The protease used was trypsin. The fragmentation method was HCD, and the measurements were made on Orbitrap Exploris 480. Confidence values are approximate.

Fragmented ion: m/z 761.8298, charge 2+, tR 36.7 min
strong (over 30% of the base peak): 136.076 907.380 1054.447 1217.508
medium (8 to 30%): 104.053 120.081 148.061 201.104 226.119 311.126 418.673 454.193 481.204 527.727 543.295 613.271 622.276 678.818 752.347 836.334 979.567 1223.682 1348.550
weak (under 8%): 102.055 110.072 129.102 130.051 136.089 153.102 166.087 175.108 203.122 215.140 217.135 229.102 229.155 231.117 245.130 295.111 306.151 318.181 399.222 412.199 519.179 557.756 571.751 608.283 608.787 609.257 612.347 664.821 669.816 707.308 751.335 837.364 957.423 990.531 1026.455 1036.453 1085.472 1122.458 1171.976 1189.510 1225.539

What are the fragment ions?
{"y2 +VG": 175.108, "y3 +M": 306.151, "b4": 481.204, "b6 +PE": 707.308, "b7 +E": 836.334, "b7^2": 418.673, "b8 +A": 907.380, "b8^2": 454.193, "b9 +F": 1054.447, "b9^2": 527.727, "b10 +Y": 1217.508, "b10^2": 609.257, "b11 +M": 1348.550, "a9": 1026.455, "a10": 1189.510, "int(MV-CO)": 203.122, "int(MV)": 231.117, "int(YM)": 295.111, "imm E": 102.055, "imm M": 104.053, "imm H": 110.072, "imm F": 120.081, "imm Y": 136.076}

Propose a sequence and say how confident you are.
HDDLPEEAFYMVG
P(correct): 99%

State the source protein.
ATP synthase subunit beta (atpD, A0A1M4YJ50, Desulfofundulus australicus), residues 438 to 450; the same sequence is also encoded elsewhere (other genes: 1).

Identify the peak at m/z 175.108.
Assignment for m/z 175.108: y2, i.e. the last 2 residues (VG), charge 1+.

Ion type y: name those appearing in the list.
y2 and y3.